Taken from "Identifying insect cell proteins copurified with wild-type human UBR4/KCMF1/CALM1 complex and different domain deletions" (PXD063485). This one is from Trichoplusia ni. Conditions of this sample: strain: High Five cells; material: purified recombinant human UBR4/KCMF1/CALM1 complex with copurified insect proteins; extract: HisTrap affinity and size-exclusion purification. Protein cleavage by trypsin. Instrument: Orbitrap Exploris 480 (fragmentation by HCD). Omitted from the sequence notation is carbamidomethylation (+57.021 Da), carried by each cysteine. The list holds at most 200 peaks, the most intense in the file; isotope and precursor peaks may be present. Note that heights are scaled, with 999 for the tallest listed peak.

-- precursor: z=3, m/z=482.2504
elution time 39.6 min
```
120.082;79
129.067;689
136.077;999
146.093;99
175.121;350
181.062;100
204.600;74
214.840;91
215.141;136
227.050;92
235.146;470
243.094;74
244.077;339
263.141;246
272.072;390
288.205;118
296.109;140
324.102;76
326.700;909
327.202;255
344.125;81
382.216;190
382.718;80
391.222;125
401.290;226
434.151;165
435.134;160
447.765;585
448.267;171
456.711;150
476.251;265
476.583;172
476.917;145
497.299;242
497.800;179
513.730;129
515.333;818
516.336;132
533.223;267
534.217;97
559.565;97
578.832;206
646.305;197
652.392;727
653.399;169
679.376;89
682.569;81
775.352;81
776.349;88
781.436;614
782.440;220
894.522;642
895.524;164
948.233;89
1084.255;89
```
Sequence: QCYVLEHNLLR (near certain, 99%)
Modifications: only the fixed ones; Formula: C63H101N19O18S; Cleavages seen: 9 of 10; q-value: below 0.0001; Protein: Sulfide:quinone oxidoreductase, mitochondrial (LOC113494746, A0A7E5VLC4); Position in protein: 351-361; Neutral mass: 1443.729 Da
Fragment ions:
* 136.08 = Y immonium
* 175.12 = y1
* 235.15 = internal YV-CO
* 263.14 = internal YV
* 272.07 = b2-NH3
* 288.21 = y2
* 296.11 = internal CY-CO
* 324.10 = internal CY
* 326.70 = y5(2+)
* 327.20 = y5(2+) iso1
* 382.22 = y6-H2O(2+)
* 382.72 = y6-H2O(2+) iso1
* 391.22 = y6(2+)
* 401.29 = y3
* 434.15 = b3-H2O
* 435.13 = b3-NH3
* 447.77 = y7(2+)
* 448.27 = y7(2+) iso1
* 456.71 = b7-H2O(2+)
* 476.25 = parent-H2O(3+)
* 476.58 = parent-H2O(3+) iso1
* 476.92 = parent-H2O(3+) iso2
* 497.30 = y8(2+)
* 497.80 = y8(2+) iso1
* 513.73 = b8-H2O(2+)
* 515.33 = y4
* 516.34 = y4 iso1
* 533.22 = b4-H2O
* 578.83 = y9(2+)
* 646.31 = b5-H2O
* 652.39 = y5
* 653.40 = y5 iso1
* 775.35 = b6-H2O
* 781.44 = y6
* 782.44 = y6 iso1
* 894.52 = y7
* 895.52 = y7 iso1